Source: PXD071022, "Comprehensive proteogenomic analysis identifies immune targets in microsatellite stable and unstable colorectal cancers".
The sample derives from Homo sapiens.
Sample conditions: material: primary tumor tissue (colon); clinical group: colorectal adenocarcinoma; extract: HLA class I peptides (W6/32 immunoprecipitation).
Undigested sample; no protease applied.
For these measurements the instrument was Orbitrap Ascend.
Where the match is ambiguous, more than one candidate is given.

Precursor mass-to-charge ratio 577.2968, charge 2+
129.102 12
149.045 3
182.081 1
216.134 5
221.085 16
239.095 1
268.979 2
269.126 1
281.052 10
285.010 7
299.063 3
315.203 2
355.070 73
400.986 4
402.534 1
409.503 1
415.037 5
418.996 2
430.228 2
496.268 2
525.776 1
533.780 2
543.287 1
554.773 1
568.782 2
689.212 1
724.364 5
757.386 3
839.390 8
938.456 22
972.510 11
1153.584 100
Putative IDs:
#1 SKVDEREKY	0.99
Modified residues: none | Elemental formula: C49H80N14O18 | Calculated monoisotopic mass: 1152.5775 Da | Precursor mass error: +1.3 ppm | Intensity explained: 51% | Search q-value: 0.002 | Neutral mass: 1152.579 Da | Order not fixed by the main ion series: E5-K8
Ions assigned: {"y(1)": 182.081, "b(2)": 216.134, "b(3)": 315.203, "b(4)": 430.228, "y(8)++": 533.780, "prec-NH3++": 568.782, "y(5)": 724.364, "y(6)": 839.390, "y(7)": 938.456, "b(8)": 972.510, "prec": 1153.584}